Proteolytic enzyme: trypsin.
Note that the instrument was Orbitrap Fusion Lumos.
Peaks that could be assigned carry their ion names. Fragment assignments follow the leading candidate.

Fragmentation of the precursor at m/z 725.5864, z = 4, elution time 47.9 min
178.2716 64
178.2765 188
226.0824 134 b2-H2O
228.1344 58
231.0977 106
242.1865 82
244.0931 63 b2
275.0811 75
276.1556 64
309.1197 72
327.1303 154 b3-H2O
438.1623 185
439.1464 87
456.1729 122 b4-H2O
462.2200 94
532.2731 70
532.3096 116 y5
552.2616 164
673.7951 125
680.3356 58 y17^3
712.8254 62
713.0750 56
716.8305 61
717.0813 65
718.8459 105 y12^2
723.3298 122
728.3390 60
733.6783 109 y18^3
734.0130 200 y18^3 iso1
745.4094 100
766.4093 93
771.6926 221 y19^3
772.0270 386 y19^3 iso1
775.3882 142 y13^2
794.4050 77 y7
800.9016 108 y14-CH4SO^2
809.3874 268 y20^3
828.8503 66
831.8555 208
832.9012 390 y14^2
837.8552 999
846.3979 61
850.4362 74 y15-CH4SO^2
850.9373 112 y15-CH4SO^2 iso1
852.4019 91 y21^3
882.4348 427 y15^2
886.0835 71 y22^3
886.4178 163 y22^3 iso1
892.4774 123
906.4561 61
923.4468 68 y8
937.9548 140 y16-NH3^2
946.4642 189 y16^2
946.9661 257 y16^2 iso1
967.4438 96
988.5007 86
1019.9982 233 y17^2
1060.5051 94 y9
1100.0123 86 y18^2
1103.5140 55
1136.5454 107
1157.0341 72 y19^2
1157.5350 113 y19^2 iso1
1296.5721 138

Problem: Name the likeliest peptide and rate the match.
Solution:
1) ENTELNC(cam)FQVDLTM(ox)KHEFDGQVTK | confident, 99%

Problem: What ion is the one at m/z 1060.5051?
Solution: That peak, m/z 1060.5051, is y9: the last 9 residues (HEFDGQVTK), charge 1+.

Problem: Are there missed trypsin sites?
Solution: 1 altogether: after K15.

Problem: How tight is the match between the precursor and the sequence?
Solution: The m/z should be 725.5864 in theory, so the error is 0.0 ppm.